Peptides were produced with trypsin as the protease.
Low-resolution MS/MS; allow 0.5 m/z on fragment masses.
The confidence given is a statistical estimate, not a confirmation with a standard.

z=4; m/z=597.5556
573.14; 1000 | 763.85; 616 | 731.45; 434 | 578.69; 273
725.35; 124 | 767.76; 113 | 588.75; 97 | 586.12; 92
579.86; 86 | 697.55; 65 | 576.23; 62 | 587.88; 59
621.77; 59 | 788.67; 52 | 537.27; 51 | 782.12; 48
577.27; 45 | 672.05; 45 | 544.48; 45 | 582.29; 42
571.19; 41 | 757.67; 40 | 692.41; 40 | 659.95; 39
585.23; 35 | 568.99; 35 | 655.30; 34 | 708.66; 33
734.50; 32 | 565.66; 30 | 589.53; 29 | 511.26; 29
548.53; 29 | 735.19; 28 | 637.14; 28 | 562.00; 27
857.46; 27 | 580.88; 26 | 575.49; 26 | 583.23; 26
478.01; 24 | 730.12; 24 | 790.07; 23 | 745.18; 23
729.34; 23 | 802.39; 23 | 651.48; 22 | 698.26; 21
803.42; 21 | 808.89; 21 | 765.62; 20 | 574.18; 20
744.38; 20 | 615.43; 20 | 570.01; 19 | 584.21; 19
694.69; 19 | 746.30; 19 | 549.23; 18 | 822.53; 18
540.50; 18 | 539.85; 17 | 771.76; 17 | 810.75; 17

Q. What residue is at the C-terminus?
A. It is lysine (K).

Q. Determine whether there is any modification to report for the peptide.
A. None to report.

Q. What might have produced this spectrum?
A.
1) VPTIDEFKDEKIDYDSVVFK, confident, 99%

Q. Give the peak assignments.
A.
578.69 → y14³⁺ or b10-H2O²⁺
655.30 → b6
731.45 → y18³⁺
763.85 → y19³⁺
802.39 → b7
857.46 → y7